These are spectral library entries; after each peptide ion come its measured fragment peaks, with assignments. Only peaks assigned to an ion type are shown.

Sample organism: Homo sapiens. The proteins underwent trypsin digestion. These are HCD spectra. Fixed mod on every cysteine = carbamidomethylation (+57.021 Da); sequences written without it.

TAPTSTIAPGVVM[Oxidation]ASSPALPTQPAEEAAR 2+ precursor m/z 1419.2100
175.118: 0.06 = y1
199.107: 0.03 = int. PT
317.193: 0.04 = y3
446.236: 0.03 = y4
541.260: 0.08 = b6-H2O
571.303: 0.15 = int. PTSTIA
654.346: 0.17 = b7-H2O
672.351: 0.07 = b7
725.379: 0.21 = b8-H2O
743.368: 0.44 = y7
871.438: 0.03 = y8
996.531: 0.04 = b11
1048.024: 0.25 = y21²⁺
1069.525: 1.00 = y10
1083.541: 0.10 = y22²⁺
1182.598: 0.12 = y11
1350.698: 0.43 = y13
1437.735: 0.15 = y14
1524.747: 0.12 = y15
1595.800: 0.10 = y16
1742.828: 0.10 = y17
1841.899: 0.09 = y18
2031.044: 0.18 = y21-CH4SO
2095.053: 0.30 = b22
2102.077: 0.04 = y22-CH4SO
2166.088: 0.08 = y22
Assignment confidence: firm

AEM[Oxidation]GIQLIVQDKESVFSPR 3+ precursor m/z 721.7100
120.081: 0.20 = imm F
171.113: 0.07 = int. GI
173.092: 0.36 = a2
175.120: 0.11 = y1
201.088: 0.36 = b2
228.135: 0.08 = int. VQ
242.150: 0.19 = int. IQ
272.171: 0.09 = y2
299.172: 0.25 = int. GIQ
318.149: 0.26 = int. M[Oxidation]GI
330.112: 0.18 = b3-H2O
355.235: 0.09 = int. IQL
359.205: 0.18 = y3
405.145: 0.24 = b4
412.259: 0.07 = int. GIQL
475.263: 0.18 = y8²⁺
506.273: 0.35 = y4
588.295: 0.17 = y10-NH3²⁺
596.804: 0.20 = y10²⁺
646.334: 0.36 = y11²⁺
646.838: 0.37 = y11²⁺ isotope
692.378: 0.49 = y6
702.879: 0.52 = y12²⁺
759.418: 0.45 = y13²⁺
814.442: 0.24 = y14-H2O²⁺
814.944: 0.69 = y14-NH3²⁺
821.415: 0.37 = y7
823.453: 0.87 = y14²⁺
879.986: 0.23 = y15²⁺
908.502: 1.00 = y16²⁺
949.513: 0.24 = y8
982.017: 0.43 = y17²⁺
1064.541: 0.29 = y9
1175.588: 0.09 = y10-NH3
1192.599: 0.30 = y10
1291.672: 0.52 = y11
1404.761: 0.11 = y12
Assignment confidence: firm

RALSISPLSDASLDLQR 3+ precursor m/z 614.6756
158.093: 0.06 = y1-NH3
173.128: 0.06 = int. LS-CO
175.119: 0.27 = y1
201.124: 0.15 = int. LS
229.118: 0.12 = int. LD
298.176: 0.09 = int. ISP
305.687: 0.34 = b6-H2O²⁺
314.694: 0.07 = b6²⁺
354.212: 0.12 = b7-H2O²⁺
363.218: 0.13 = b7²⁺
416.261: 0.42 = y3
531.292: 0.47 = y4
541.347: 0.42 = b5
598.812: 0.09 = y11-H2O²⁺
600.385: 0.15 = a6
610.367: 0.72 = b6-H2O
628.379: 1.00 = b6
644.370: 0.28 = y5
731.410: 0.58 = y6
802.443: 0.41 = y7
917.460: 0.14 = y8
1004.502: 0.42 = y9
1117.583: 0.10 = y10
Assignment confidence: firm